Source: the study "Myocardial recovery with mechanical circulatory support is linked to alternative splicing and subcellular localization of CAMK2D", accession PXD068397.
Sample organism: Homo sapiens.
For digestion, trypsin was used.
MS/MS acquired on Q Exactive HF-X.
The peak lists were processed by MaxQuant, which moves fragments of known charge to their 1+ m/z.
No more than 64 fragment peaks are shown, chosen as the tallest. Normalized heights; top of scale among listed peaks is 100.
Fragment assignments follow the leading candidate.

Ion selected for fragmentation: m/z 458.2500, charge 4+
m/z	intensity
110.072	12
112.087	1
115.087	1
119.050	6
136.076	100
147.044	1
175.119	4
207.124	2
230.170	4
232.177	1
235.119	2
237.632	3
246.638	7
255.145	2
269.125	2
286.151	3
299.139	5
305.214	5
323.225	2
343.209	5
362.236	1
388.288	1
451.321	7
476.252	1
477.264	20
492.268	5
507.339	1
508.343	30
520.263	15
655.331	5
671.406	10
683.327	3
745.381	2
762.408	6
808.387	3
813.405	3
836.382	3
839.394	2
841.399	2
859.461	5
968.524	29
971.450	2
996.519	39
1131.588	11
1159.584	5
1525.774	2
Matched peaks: 451.321 -> y1 +K[TMTpro]; 508.343 -> y2 +G; 671.406 -> y3 +Y; 362.236 -> b1 +[TMTpro]-G; 477.264 -> b2 +D; 762.408 -> b4 +ER; 859.461 -> b5 +P; 996.519 -> b6 +H; 1159.584 -> b7 +Y; 745.381 -> b4-NH3; 968.524 -> a6; 1131.588 -> a7; 207.124 -> int PH-CO; 235.119 -> int PH; 286.151 -> int ER; 520.263 -> int ERPH; 110.072 -> H immonium; 112.087 -> R-NH3 immonium; 136.076 -> Y immonium; 305.214 -> cleaved tag
Ranking:
* [TMTpro]-GDERPHYYGK[TMTpro] (confidence 99%)
Modified residues: a TMTpro tag on the N-terminus and a TMTpro tag on K10; Formula: C70[13C]14H126N18[15N]4O23; Monoisotopic mass: 1828.9717 Da; Cleavages seen: 8 of 9; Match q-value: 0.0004; From protein: Choline transporter-like protein 2 (SLC44A2, Q8IWA5); Position in protein: 2-11; Species: Homo sapiens; Residues whose order the peaks leave open: E3-R4